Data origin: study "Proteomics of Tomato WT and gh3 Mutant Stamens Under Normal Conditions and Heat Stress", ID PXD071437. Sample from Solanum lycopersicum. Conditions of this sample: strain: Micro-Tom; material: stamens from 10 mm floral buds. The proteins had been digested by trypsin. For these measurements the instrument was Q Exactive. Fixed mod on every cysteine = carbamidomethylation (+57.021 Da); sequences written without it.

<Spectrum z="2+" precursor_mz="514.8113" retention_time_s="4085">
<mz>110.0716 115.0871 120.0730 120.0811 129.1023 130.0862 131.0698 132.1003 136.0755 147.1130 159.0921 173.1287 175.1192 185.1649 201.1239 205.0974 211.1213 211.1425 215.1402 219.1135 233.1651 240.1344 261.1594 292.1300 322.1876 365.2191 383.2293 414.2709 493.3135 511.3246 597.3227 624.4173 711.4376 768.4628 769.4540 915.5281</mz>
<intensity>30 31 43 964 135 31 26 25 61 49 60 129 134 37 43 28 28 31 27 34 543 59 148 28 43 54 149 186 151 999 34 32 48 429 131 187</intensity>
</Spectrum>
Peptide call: IFGSLPPGLK
Confidence: very strong, 99%
Mods: none
Molecular formula: C50H81N11O12
Residues whose order the peaks leave open: S4-L5, P7-L9
Peak assignments:
120.0811: imm(F)
129.1023: y1-H2O
130.0862: y1-NH3
147.1130: y1
173.1287: int. SL-CO
201.1239: int. SL
205.0974: int. FG
211.1425: int. LP
233.1651: a2
261.1594: b2
292.1300: int. FGS
365.2191: int. LPPG
414.2709: y4
511.3246: y5
711.4376: y7
768.4628: y8
915.5281: y9